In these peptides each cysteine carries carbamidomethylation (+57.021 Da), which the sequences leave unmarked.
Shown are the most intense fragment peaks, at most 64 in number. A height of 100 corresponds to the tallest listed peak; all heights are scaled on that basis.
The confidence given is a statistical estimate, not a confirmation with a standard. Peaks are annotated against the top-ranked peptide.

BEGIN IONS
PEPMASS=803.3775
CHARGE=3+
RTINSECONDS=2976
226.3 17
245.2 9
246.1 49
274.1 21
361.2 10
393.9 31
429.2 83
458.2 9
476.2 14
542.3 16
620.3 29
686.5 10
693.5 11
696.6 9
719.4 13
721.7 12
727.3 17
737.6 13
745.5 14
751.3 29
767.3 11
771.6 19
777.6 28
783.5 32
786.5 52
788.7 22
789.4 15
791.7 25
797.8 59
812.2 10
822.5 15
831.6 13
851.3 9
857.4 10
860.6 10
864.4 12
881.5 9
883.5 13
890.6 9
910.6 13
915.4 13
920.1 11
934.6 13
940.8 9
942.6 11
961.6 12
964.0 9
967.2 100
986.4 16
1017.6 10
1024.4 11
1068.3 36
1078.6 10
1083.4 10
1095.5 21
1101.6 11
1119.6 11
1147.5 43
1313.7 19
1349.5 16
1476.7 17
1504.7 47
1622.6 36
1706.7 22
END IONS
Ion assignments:
ion	m/z
y4	429.2
y5	542.3
y7	786.5
y7^2	393.9
y8	915.4
y10	1101.6
y12	1313.7
y18^2	967.2
y19^2	1024.4
y20^2	1068.3
b2	274.1
b3	361.2
b4	476.2
b7	727.3
b8	883.5
b10	1095.5
b15	1622.6
b15^2	812.2
b16^2	860.6
a2	246.1
b4-18 or y8^2	458.2
precursor-18^3	797.8
Best hit: CLSDPGPRPDPDEGEPFIPKGQ
Conf.: 0.99
Monoisotopic mass: 2407.1114 Da
Precursor error: -0.3 ppm
Backbone bonds with an ion: 12 of 21
Taxon: Pogona vitticeps
Order taken from the database: C1-L2, P5-P7, P9-D10, P11-D12, E13-G14, P19-Q22

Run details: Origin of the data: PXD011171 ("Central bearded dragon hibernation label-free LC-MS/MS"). The origin of the sample is Pogona vitticeps. The study profiles transcriptome and proteome changes across the hibernation season in a reptile, the central bearded dragon. Brain, heart and skeletal muscle were taken from three male animals per time point; proteomics compared late hibernation with 2 months post-arousal using label-free quantification. Protease used: trypsin. MS/MS acquired on Orbitrap Fusion Lumos. The fragment scans are low resolution (about ±0.5 m/z).